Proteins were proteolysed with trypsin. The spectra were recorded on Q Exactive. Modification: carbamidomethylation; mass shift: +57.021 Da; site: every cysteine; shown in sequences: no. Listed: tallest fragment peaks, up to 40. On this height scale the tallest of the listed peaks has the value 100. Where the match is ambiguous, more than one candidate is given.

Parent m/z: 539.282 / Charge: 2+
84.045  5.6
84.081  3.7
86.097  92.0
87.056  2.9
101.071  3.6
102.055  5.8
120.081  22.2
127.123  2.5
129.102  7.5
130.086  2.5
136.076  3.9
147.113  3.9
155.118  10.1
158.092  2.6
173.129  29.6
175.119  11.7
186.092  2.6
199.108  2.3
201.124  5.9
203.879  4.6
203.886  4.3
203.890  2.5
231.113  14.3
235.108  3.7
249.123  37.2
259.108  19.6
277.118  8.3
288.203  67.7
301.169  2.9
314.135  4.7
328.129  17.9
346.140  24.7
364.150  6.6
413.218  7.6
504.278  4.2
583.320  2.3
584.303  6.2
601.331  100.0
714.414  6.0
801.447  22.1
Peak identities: 84.05 = imm. E-H2O; 86.10 = imm. L/I; 102.06 = a1; 120.08 = imm. F; 158.09 = y1-NH3; 173.13 = int. SI-CO; 175.12 = y1; 199.11 = int. PT; 201.12 = int. SI; 235.11 = int. FS; 249.12 = a2; 259.11 = b2-H2O; 277.12 = b2; 288.20 = y2; 301.17 = y5^2; 314.14 = int. PTD; 346.14 = b3-H2O; 364.15 = b3; 504.28 = y4; 583.32 = y5-H2O; 584.30 = y5-NH3; 601.33 = y5; 714.41 = y6; 801.45 = y7
Suggested sequence: EFSIPTDLR
Conf.: secure
Formula: C48H76N12O16
Explained intensity: 84%
Cleavages seen: 6 of 8
Measured neutral mass: 1076.549 Da